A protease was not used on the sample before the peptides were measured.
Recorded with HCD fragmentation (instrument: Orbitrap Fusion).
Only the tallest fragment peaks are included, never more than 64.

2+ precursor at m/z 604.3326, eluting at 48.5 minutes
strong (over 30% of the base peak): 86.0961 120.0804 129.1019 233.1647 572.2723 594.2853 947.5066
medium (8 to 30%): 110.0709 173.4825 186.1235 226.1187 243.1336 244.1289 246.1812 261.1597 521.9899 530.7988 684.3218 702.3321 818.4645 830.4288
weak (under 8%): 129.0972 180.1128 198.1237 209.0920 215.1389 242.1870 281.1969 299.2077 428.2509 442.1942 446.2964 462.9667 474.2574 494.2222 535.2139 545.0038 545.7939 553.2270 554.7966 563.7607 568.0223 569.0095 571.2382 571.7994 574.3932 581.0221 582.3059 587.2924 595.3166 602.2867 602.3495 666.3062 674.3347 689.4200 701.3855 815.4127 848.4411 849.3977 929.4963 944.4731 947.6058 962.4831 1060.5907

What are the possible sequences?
{"FLEEDKSLKV": 0.99}

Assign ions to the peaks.
86.10 immonium L/I
120.08 immonium F
215.14 internal LE-CO
233.16 a2
242.19 internal LK
243.13 internal LE
244.13 internal DK
246.18 y2
261.16 b2
446.30 y4
474.26 y8(2+)
530.80 y9(2+)
545.79 b9(2+)
574.39 y5
689.42 y6
818.46 y7
849.40 b7
929.50 y8-H2O
944.47 b8-H2O
947.51 y8
962.48 b8
1060.59 y9

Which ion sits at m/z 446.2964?
The ion at m/z 446.2964 is y4, corresponding to the last 4 residues (SLKV), charge 1+.

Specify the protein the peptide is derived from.
Anillin (ANLN, Q9NQW6), residues 525 to 534.